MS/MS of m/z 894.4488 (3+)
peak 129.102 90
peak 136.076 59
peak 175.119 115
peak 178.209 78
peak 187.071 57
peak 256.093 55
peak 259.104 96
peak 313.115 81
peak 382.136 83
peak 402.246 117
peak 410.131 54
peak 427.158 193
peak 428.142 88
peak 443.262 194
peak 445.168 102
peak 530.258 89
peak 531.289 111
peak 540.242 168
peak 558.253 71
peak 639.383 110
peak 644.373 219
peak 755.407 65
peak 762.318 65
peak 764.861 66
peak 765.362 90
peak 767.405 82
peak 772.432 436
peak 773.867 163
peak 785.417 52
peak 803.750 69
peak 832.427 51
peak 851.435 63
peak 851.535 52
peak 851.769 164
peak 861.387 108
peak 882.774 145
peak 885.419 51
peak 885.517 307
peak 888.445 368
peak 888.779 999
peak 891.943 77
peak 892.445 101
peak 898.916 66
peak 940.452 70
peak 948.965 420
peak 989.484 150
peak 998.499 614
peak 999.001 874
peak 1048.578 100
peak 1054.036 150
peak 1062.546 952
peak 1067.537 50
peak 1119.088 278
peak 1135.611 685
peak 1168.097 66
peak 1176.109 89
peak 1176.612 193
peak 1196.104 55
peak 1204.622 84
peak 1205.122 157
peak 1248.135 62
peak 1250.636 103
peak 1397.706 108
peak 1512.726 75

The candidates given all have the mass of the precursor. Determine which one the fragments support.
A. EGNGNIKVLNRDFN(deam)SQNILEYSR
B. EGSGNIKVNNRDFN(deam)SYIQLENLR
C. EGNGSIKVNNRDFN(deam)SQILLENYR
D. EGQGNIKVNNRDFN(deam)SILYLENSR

Best fit: B

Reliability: almost certain
Ions assigned:
136.076 imm Y
175.119 y1
187.071 b2
256.093 b3-H2O
259.104 internal-SGN
313.115 b4-H2O
402.246 y3
427.158 b5-H2O
428.142 b5-NH3
443.262 y7^2+
445.168 b5
530.258 a6
531.289 y4
540.242 b6-H2O
558.253 b6
644.373 y5
755.407 y6-NH3
764.861 b14-H2O^2+
765.362 b14-H2O^2+ 13C
767.405 b8-H2O
772.432 y6
773.867 b14^2+
785.417 b8
832.427 y21^3+
851.435 y22^3+
851.769 y22^3+ 13C
885.517 y7
888.445 prec-H2O^3+
888.779 prec-NH3^3+
891.943 y14^2+
892.445 y14^2+ 13C
898.916 b16^2+
940.452 y15-NH3^2+
948.965 y15^2+
989.484 y16-H2O^2+
998.499 y16^2+
999.001 y16^2+ 13C
1048.578 y8
1054.036 y17-NH3^2+
1062.546 y17^2+
1119.088 y18^2+
1135.611 y9
1176.109 y19^2+
1176.612 y19^2+ 13C
1196.104 y20-NH3^2+
1204.622 y20^2+
1205.122 y20^2+ 13C
1248.135 y21^2+
1250.636 y10
1397.706 y11
1512.726 y12